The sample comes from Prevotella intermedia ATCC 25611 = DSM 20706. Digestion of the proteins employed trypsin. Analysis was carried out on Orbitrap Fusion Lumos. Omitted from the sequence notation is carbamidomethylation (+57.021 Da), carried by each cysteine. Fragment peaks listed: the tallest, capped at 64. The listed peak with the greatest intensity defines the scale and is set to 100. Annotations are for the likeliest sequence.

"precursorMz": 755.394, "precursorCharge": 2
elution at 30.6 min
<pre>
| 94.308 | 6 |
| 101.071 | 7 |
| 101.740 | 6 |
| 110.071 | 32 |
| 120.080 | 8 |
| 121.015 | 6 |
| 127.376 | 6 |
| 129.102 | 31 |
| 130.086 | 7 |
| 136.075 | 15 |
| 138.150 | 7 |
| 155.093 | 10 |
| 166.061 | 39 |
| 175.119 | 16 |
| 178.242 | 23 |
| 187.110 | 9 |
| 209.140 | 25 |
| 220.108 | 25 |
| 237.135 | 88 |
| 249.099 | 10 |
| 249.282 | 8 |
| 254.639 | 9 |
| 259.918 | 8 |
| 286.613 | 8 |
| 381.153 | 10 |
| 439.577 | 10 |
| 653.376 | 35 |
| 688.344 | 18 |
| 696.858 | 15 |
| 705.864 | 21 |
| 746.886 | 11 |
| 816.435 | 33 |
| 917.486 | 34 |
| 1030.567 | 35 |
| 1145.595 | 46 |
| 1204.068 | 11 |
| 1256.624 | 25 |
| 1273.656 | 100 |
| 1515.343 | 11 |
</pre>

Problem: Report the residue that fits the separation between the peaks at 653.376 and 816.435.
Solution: The two peaks differ by 163.059; this matches tyrosine (Y), residue mass 163.063.

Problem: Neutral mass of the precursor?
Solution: 1508.773 Da, the result of (m/z minus 1.00728) times 2.

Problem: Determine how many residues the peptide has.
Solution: The peptide has 13 residues.

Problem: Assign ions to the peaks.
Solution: 1273.656: y(11), 237.135: b(2), 1145.595: y(10), 1030.567: y(9), 653.376: y(6), 917.486: y(8), 816.435: y(7), 110.071: immonium H, 1256.624: y(11)-NH3, 209.140: a(2), 705.864: y(12)++, 175.119: y(1), 696.858: y(12)-H2O++, 136.075: immonium Y, 746.886: precursor-NH3++, 381.153: internal HQD, 101.071: immonium Q

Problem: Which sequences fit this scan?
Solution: VHQDLTYPNIGPR
Conf.: very high

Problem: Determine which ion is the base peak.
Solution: The annotation at m/z 1273.656 is y(11), which stands for the last 11 residues (QDLTYPNIGPR), charge 1+.

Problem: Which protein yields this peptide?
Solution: Carboxynorspermidine dehydrogenase, putative (CLI71_03135, A0A0H5BM38), residues 213 to 225; number of other genes with the same peptide: 6.

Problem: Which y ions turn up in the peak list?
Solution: y1, y6, y7, y8, y9, y10, y11 and y12.